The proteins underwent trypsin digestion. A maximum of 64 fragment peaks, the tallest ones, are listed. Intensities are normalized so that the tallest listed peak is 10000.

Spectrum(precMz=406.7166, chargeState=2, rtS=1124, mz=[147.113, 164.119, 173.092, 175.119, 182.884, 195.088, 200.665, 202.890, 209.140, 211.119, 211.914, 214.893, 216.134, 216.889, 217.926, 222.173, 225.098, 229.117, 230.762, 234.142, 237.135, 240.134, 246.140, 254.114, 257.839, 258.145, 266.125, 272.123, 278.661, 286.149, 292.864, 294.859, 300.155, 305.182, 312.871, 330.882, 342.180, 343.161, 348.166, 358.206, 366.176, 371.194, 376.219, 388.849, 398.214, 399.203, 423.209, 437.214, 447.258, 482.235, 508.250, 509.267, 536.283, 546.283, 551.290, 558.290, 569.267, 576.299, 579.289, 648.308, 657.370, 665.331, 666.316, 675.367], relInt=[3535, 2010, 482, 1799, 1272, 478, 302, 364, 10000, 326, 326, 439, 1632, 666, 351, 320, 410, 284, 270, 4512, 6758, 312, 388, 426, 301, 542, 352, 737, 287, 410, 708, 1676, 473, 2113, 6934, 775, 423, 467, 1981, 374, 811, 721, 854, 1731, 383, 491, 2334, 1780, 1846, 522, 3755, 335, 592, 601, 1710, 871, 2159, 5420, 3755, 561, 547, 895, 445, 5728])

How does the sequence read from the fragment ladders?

Precursor m/z 406.7166, charge 2+, neutral mass 811.419 Da.

y series, reading in from the C-terminus, initial value water plus a proton (19.018):
y1 147.113: +128.095 = K
y2 234.142: +87.029 = S
y3 305.182: +71.040 = A
y4 376.219: +71.037 = A
y5 447.258: +71.039 = A
y6 576.299: +129.041 = E
y7 675.367: +99.068 = V
Beyond the last y ion, up to the whole peptide (MH+): 137.06 = H

b ions read from the N-terminal end; the starting point is a proton (1.007):
b2 237.135: +236.128 = a gap that fits H + V (order open)
b3 366.176: +129.041 = E
b4 437.214: +71.038 = A
b5 508.250: +71.036 = A
b6 579.289: +71.039 = A
b7 666.316: +87.027 = S
Last b ion to whole peptide (MH+, less water): 128.10 = K

The peptide that matches is HVEAAASK, with a calculated mass of 811.419 Da.

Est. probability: 99%
Peak identities: 147.113 is y1 | 234.142 is y2 | 305.182 is y3 | 376.219 is y4 | 447.258 is y5 | 576.299 is y6 | 675.367 is y7 | 237.135 is b2 | 366.176 is b3 | 437.214 is b4 | 508.250 is b5 | 579.289 is b6 | 666.316 is b7 | 216.134 is y2-18 | 358.206 is y4-18 | 558.290 is y6-18 | 348.166 is b3-18 | 648.308 is b7-18 | 209.140 is a2 | 551.290 is a6 | 229.117 is internal-VE | 254.114 is internal-EAA-18 | 272.123 is internal-EAA | 300.155 is internal-VEA | 343.161 is internal-EAAA | 371.194 is internal-VEAA